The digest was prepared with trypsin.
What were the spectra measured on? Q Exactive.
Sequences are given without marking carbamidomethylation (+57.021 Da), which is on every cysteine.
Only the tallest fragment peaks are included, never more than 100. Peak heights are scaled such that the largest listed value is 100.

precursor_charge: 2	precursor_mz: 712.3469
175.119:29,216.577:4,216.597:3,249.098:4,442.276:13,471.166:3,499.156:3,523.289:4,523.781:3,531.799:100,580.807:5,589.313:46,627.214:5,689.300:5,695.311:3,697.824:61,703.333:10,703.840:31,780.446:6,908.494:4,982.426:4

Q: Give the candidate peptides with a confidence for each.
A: MDDHQAAGRPAVR (confidence 99%)

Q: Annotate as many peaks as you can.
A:
m/z 175.12: y1
m/z 442.28: y4
m/z 531.80: y10^2
m/z 589.31: y11^2
m/z 499.16: b4
m/z 627.21: b5
m/z 780.45: y8-NH3
m/z 523.29: y10-NH3^2
m/z 471.17: a4
m/z 703.33: precursor-H2O^2
m/z 703.84: precursor-NH3^2

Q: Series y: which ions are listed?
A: y1, y4, y10 and y11.

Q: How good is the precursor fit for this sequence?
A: The error is +0.4 ppm, given a calculated m/z of 712.3466.

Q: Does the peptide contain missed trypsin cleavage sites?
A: None present.